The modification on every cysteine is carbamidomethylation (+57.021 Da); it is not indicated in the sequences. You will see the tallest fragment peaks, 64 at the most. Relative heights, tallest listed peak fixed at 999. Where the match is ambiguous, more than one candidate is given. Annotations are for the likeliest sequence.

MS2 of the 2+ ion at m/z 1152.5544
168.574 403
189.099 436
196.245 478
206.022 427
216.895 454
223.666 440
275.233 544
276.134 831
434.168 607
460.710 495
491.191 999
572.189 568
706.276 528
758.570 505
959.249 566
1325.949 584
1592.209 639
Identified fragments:
  434.17 y(4)
  491.19 y(5)
  706.28 y(7)
  276.13 b(2)
Top candidate: FQTIDIEPDIEALLSQGPSCA
Estimated confidence: tentative, 60%
Neutral mass: 2303.094 Da

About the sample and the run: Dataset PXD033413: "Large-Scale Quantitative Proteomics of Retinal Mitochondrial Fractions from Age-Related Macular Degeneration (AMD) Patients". The sample under study is from Homo sapiens. The sample: material: retinal pigment epithelium, organelle-enriched fraction; clinical group: early AMD (Minnesota Grading System stage 2). Digestion enzyme: trypsin. Analysis was carried out on Orbitrap Fusion Lumos.